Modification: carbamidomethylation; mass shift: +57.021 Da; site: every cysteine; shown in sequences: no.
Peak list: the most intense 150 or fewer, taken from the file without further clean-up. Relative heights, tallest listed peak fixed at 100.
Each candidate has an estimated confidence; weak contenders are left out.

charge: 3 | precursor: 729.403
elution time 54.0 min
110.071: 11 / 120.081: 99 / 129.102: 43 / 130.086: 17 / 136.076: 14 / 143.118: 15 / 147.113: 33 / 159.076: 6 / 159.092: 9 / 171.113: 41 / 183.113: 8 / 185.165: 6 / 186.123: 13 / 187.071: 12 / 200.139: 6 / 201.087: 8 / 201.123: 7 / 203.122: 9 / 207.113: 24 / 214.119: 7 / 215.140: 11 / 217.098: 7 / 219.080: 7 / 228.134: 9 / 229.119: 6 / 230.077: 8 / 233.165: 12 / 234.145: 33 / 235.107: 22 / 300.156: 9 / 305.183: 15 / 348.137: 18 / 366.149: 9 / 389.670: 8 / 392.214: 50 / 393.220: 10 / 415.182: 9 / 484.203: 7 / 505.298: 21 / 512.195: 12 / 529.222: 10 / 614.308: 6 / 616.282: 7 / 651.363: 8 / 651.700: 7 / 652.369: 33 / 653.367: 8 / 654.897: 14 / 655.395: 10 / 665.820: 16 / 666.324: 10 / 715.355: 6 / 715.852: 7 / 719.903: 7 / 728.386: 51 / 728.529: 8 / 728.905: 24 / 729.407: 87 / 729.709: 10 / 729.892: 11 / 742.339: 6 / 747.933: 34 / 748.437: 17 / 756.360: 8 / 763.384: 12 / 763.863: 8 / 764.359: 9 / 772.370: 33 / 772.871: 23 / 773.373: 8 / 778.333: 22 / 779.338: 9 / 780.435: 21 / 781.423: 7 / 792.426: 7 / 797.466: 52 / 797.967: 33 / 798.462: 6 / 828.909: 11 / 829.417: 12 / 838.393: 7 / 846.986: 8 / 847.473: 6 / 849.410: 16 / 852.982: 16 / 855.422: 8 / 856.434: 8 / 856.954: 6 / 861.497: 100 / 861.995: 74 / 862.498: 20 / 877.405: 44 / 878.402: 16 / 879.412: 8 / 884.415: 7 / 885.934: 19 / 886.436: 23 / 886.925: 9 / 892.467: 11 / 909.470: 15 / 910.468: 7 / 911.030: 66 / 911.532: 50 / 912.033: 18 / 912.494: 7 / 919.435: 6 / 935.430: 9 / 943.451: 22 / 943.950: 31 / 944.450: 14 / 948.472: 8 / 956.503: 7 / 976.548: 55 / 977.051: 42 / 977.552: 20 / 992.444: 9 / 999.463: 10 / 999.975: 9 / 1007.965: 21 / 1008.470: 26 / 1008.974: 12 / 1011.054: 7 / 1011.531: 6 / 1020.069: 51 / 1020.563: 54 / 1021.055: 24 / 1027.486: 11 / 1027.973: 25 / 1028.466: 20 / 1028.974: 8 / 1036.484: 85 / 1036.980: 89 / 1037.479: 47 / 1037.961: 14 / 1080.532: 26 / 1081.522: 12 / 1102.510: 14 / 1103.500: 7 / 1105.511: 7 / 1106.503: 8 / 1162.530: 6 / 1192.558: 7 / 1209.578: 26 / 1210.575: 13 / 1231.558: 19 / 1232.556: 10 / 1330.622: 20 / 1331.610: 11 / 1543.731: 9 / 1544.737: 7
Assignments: 147.11 y1 +K; 654.90 y11++; 747.93 y12++ +W; 797.47 y13++ +V; 861.50 y14++ +Q; 911.03 y15++ +V; 976.55 y16++ +M; 1020.07 y17++ +S; 235.11 b2 +FS; 366.15 b3 +M; 129.10 y1-H2O; 130.09 y1-NH3; 852.98 y14-NH3++; 1011.05 y17-H2O++; 217.10 b2-H2O; 348.14 b3-H2O; 1011.53 b17-H2O++; 207.11 a2; 729.41 parent+++; 120.08 imm(F); 159.09 imm(W); 655.40 y11++ M+1; 748.44 y12++ M+1; 797.97 y13++ M+1; 798.46 y13++ M+2; 862.00 y14++ M+1; 862.50 y14++ M+2; 911.53 y15++ M+1; 912.03 y15++ M+2; 977.05 y16++ M+1; 977.55 y16++ M+2; 1020.56 y17++ M+1
Best hit: FSMVQVWPVRQVRPVTEK, 90%
Matched intensity: 39%
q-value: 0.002
Measured neutral mass: 2185.187 Da

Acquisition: The study's record names Homo sapiens and Mus musculus. Sample conditions: strain: C57BL/6; material: cerebellum; genotype: Sacs knockout; extract: whole tissue lysate (8 M urea); method: Orbitrap Exploris 480. Proteins were subjected to digestion with trypsin. The technique used to fragment the peptides was HCD.